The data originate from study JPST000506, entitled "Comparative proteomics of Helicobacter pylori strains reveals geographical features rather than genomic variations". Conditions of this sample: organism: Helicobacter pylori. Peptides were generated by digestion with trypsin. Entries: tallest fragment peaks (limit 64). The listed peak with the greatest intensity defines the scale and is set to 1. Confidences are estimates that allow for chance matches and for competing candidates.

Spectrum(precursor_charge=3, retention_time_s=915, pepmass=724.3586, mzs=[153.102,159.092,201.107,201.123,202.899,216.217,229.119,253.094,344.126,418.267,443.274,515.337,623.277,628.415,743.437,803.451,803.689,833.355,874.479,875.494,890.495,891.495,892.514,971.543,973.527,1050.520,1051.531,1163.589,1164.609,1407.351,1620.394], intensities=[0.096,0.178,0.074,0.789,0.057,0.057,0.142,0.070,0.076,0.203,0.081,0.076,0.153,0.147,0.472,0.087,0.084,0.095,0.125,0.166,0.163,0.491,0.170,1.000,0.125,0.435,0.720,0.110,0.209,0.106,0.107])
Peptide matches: {"ENHLEWVEYPMDILLNR": 0.45, "ENHLEWVEYPMDILINR": 0.45}
Observed mass: 2170.054 Da
What each peak is under the best match:
| m/z | ion |
|---|---|
| 159.092 | Imm-W |
| 344.126 | PMD internal |
| 515.337 | y4 |
| 623.277 | b5 |
| 628.415 | y5 |
| 743.437 | y6 |
| 874.479 | y7 |
| 971.543 | y8 |